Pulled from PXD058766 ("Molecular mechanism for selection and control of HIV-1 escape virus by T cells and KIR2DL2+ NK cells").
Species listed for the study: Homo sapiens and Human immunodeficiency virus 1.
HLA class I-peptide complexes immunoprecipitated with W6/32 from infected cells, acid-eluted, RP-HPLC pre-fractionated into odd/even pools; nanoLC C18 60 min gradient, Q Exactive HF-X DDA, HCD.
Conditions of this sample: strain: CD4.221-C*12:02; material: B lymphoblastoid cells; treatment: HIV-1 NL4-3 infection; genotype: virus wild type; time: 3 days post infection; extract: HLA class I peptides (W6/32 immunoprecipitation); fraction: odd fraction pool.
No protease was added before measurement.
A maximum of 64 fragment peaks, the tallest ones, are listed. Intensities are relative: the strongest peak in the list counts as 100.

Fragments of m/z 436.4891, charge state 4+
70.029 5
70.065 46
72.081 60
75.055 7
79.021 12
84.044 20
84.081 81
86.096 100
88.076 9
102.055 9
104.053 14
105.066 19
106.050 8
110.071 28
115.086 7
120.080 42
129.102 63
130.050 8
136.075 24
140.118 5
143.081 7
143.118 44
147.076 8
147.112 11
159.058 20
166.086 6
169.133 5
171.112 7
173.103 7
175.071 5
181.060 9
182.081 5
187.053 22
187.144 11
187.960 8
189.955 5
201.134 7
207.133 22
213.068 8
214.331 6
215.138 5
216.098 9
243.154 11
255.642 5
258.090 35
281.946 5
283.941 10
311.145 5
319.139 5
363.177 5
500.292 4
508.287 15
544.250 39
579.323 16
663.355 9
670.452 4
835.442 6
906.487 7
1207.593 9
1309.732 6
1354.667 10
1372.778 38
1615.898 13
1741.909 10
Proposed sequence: NRKEYTLMKAYRVA
Confidence in the match: 0.60
Peak labels: Imm-V 72.081, Imm-E-H2O 84.044, Imm-K-NH3 84.081, Imm-L/I 86.096, Imm-E 102.055, Imm-M 104.053, Imm-Y 136.075, y2-H2O 171.112, a2 243.154, b4-H2O(2+) 255.642, y4 508.287, y5 579.323